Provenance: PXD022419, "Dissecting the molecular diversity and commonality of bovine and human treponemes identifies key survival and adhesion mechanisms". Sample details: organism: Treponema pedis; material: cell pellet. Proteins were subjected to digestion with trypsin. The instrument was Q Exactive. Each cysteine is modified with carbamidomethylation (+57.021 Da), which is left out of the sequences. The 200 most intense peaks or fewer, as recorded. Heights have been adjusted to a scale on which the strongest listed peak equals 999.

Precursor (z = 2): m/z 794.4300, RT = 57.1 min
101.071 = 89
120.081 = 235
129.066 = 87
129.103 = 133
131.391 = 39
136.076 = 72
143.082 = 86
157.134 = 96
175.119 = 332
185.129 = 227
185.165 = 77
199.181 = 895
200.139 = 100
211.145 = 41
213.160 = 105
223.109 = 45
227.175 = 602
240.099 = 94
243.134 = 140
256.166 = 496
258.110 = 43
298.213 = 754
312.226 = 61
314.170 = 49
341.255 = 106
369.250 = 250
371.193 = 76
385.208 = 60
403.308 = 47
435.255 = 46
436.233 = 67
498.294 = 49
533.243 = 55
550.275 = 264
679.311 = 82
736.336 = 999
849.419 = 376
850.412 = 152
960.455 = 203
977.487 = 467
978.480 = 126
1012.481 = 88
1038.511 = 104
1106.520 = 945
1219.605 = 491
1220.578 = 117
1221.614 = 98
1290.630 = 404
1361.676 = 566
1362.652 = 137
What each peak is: y1 +R = 175.119; y3 +NF = 436.233; y4 +N = 550.275; y5 +E = 679.311; y6 +G = 736.336; y7 +L = 849.419; y8 +Q = 977.487; y9 +E = 1106.520; y10 +L = 1219.605; y11 +A = 1290.630; y12 +A = 1361.676; b2 +LI = 227.175; b3 +A = 298.213; b4 +A = 369.250; y4-NH3 = 533.243; y8-NH3 = 960.455; a2 = 199.181; a4 = 341.255; int(AA) = 143.082; int(IA-CO) = 157.134; int(IA) = 185.129; int(EQ-H2O) = 240.099; int(LE) = 243.134; int(IAA) = 256.166; int(EQ) = 258.110; int(ALE) = 314.170; int(LEQ) = 371.193; int(AALE) = 385.208; imm. Q = 101.071; imm. F = 120.081
Proposed sequence: LIAALEQLGENNFR, probability 99%
Mods: none | Molecular formula: C70H114N20O22 | Monoisotopic mass: 1586.8417 Da | Intensity explained: 85% | Protein: Histidine--tRNA ligase (hisS, S5ZN09) | Measured neutral mass: 1586.845 Da | Order not fixed by the main ion series: N12-F13